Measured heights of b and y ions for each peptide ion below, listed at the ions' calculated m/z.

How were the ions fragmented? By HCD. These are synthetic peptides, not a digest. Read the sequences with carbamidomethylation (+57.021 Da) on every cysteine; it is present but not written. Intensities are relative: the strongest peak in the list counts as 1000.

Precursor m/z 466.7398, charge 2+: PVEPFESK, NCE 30
147.113   150 "y1"
197.128   650 "b2"
234.145   410 "y2"
326.171   320 "b3"
363.187   140 "y3"
423.224   20 "b4"
510.256   100 "y4"
570.292   60 "b5"
607.309   1000 "y5"
699.335   60 "b6"
736.351   620 "y6"
835.420   490 "y7"

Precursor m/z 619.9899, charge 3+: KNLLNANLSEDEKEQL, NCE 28
132.102   373 "y1"
356.229   120 "b3"
384.722   227 "b7(2+)"
441.264   253 "b8(2+)"
469.313   200 "b4"
484.780   120 "b9(2+)"
489.225   67 "y8(2+)"
517.298   173 "y4"
549.301   53 "b10(2+)"
583.356   200 "b5"
646.341   120 "y5"
654.393   307 "b6"
761.368   480 "y6"
768.436   1000 "b7"
799.905   200 "b14(2+)"
808.412   133 "y14(2+)"
863.934   307 "b15(2+)"
881.520   320 "b8"
890.410   533 "y7"
977.442   640 "y8"

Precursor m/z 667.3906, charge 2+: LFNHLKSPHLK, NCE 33
147.113   461 "y1"
260.197   654 "y2"
261.160   385 "b2"
375.203   115 "b3"
397.256   346 "y3"
480.293   461 "y8(2+)"
494.309   654 "y4"
512.262   539 "b4"
537.314   615 "y9(2+)"
537.796   1000 "b9(2+)"
581.341   539 "y5"
594.338   846 "b10(2+)"
610.849   346 "y10(2+)"
625.346   615 "b5"
709.436   885 "y6"
753.441   115 "b6"
822.520   731 "y7"
840.473   192 "b7"
959.578   269 "y8"
1073.621   269 "y9"
1074.584   346 "b9"

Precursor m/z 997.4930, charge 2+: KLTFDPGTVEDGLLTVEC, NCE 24
179.048   610 "y1"
242.186   60 "b2"
308.091   1000 "y2"
343.234   60 "b3"
407.159   450 "y3"
490.302   130 "b4"
508.207   500 "y4"
605.329   670 "b5"
621.291   270 "y5"
630.809   110 "b12(2+)"
687.351   300 "b13(2+)"
734.375   50 "y6"
743.893   240 "b14(2+)"
791.397   70 "y7"
794.417   560 "b15(2+)"
843.951   220 "b16(2+)"
860.451   170 "b8"
906.424   50 "y8"
908.472   470 "b17(2+)"
959.520   280 "b9"
1035.466   150 "y9"
1088.562   130 "b10"
1134.535   50 "y10"
1203.589   150 "b11"
1260.611   70 "b12"
1373.695   420 "b13"
1389.657   350 "y13"
1486.779   560 "b14"
1504.684   50 "y14"
1587.826   280 "b15"
1686.895   470 "b16"
1815.938   70 "b17"

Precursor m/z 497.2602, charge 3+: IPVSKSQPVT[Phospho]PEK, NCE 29
147.113   261 "y1"
211.144   152 "b2"
276.155   65 "y2"
373.208   739 "y3"
375.675   87 "y6(2+)"
547.268   65 "y9(2+)"
590.784   718 "y10(2+)"
688.845   1000 "y12(2+)"
750.343   696 "y6"
965.434   283 "y8"
1093.529   65 "y9"
1180.561   87 "y10"

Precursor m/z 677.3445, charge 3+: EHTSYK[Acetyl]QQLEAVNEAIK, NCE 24
147.113   110 "y1"
260.197   20 "y2"
267.109   70 "b2"
331.234   20 "y3"
368.156   20 "b3"
394.682   250 "b6(2+)"
458.712   170 "b7(2+)"
460.277   20 "y4"
493.779   40 "y9(2+)"
522.741   560 "b8(2+)"
557.809   30 "y10(2+)"
574.320   170 "y5"
579.283   300 "b9(2+)"
618.252   30 "b5"
643.804   170 "b10(2+)"
673.388   310 "y6"
679.323   100 "b11(2+)"
706.891   70 "y12(2+)"
744.425   580 "y7"
788.357   320 "b6"
873.468   1000 "y8"
885.918   30 "b15(2+)"
916.416   180 "b7"
986.552   480 "y9"
1044.474   240 "b8"
1114.610   150 "y10"
1157.559   40 "b9"

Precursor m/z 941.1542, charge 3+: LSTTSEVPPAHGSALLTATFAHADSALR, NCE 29
175.119   22 "y1"
201.123   22 "b2"
385.201   44 "y7(2+)"
403.219   22 "b4"
420.720   11 "y8(2+)"
446.272   67 "y4"
494.254   22 "y9(2+)"
544.778   11 "y10(2+)"
561.299   22 "y5"
619.293   44 "b6"
630.820   11 "y12(2+)"
632.336   56 "y6"
687.362   11 "y13(2+)"
718.362   44 "b7"
769.395   78 "y7"
840.432   67 "y8"
851.450   22 "y17(2+)"
919.979   33 "y18(2+)"
955.498   11 "y19(2+)"
987.501   44 "y9"
1004.024   67 "y20(2+)"
1052.550   1000 "y21(2+)"
1088.548   67 "y10"
1102.085   56 "y22(2+)"
1159.585   33 "y11"
1210.122   33 "y24(2+)"
1260.633   67 "y12"
1373.717   22 "y13"
1701.892   11 "y17"

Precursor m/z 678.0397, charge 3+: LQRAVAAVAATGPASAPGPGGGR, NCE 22
242.150   10 "b2"
299.159   140 "y7(2+)"
334.677   30 "y8(2+)"
355.719   20 "b7(2+)"
405.253   70 "b8(2+)"
440.772   210 "b9(2+)"
443.236   30 "y5"
462.238   490 "y11(2+)"
476.290   170 "b10(2+)"
490.749   220 "y12(2+)"
500.258   20 "y6"
526.814   130 "b11(2+)"
541.273   120 "y13(2+)"
555.325   90 "b12(2+)"
568.357   10 "b5"
576.791   40 "y14(2+)"
597.310   1000 "y7"
603.851   50 "b13(2+)"
612.310   20 "y15(2+)"
639.370   140 "b14(2+)"
668.347   240 "y8"
682.886   150 "b15(2+)"
718.404   130 "b16(2+)"
755.379   180 "y9"
795.442   10 "b18(2+)"
809.499   80 "b8"
826.417   30 "y10"
880.536   70 "b9"
923.469   570 "y11"
951.573   120 "b10"
980.491   220 "y12"
1052.621   140 "b11"
1081.538   80 "y13"
1109.643   240 "b12"
1152.576   20 "y14"
1223.613   10 "y15"
1435.802   40 "b16"

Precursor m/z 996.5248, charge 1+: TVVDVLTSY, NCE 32
182.081   40 "y1"
201.123   590 "b2"
269.113   110 "y2"
300.192   150 "b3"
370.161   40 "y3"
415.219   1000 "b4"
514.287   280 "b5"
627.371   50 "b6"
728.419   20 "b7"